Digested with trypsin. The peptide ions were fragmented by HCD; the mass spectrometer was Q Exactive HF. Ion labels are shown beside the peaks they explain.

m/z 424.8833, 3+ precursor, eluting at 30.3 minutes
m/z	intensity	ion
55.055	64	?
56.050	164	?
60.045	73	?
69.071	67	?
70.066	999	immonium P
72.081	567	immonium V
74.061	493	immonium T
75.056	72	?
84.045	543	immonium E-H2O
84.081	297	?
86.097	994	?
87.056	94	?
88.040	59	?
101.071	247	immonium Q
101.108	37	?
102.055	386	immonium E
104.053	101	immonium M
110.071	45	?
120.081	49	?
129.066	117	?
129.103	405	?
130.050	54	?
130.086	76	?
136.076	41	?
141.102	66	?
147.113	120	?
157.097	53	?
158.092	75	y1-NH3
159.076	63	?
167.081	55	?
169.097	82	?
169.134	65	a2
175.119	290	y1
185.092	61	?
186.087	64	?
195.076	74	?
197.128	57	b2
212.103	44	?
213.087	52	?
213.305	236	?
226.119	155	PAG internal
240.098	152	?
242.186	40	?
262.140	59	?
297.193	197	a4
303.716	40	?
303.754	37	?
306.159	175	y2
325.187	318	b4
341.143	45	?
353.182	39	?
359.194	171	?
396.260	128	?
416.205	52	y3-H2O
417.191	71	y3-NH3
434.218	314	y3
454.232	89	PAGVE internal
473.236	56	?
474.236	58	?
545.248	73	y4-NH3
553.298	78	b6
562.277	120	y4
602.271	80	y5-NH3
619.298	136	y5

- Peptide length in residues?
  12 residues.

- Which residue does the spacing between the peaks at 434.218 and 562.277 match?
  The distance between the peaks is 128.059, which fits the residue mass of glutamine (Q), 128.059.

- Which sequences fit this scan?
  {"VPAGVETGQQMR": "confident, 99%"}

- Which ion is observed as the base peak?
  The annotation at m/z 70.066 is immonium P, which stands for the immonium ion of proline.

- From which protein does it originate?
  DnaJ-like molecular chaperone (FTRO_0011300, A0A3F3GYD3), residues 157 to 168; it is shared, with other genes numbering 1.